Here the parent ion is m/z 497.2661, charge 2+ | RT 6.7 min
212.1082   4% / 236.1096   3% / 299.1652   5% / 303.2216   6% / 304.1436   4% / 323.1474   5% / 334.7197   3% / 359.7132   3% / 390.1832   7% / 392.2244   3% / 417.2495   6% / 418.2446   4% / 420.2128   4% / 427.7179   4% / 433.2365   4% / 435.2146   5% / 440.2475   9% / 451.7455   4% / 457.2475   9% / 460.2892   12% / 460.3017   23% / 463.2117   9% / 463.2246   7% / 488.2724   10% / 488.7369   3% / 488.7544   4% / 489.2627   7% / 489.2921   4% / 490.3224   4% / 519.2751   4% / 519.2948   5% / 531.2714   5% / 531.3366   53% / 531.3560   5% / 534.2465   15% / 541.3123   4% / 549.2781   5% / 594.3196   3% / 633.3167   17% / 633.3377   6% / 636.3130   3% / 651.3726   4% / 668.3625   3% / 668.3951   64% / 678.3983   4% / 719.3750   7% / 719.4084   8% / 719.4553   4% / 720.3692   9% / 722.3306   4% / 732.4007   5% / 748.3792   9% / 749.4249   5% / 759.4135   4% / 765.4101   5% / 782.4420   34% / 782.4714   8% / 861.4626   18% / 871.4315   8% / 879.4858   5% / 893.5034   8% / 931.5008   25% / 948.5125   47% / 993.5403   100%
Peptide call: (+57.02)-GPNHAVVSR
Probability correct: 75%
Alternative assignments: none in contention
Neutral mass: 992.518 Da
Marked peaks: 668.3951 [y6]; 531.3366 [y5]; 782.4420 [y7]; 861.4626 [y8-18]; 633.3167 [b6]; 534.2465 [b5]; 460.2892 [y4]; 488.2724 [precursor-18^2]; 463.2117 [b4]; 440.2475 [y8^2]; 765.4101 [y7-17]; 435.2146 [a4]; 879.4858 [y8]; 323.1474 [int NHA]; 212.1082 [b2]; 488.7544 [precursor-17^2]; 519.2751 [int PNHAV]; 651.3726 [y6-17]

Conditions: Organism(s): Arabidopsis thaliana. Sample conditions: material: seedlings; time: 10 days; extract: anti-GFP immunoprecipitation. Proteins were proteolysed with trypsin. Instrument: timsTOF Pro (fragmentation by CID).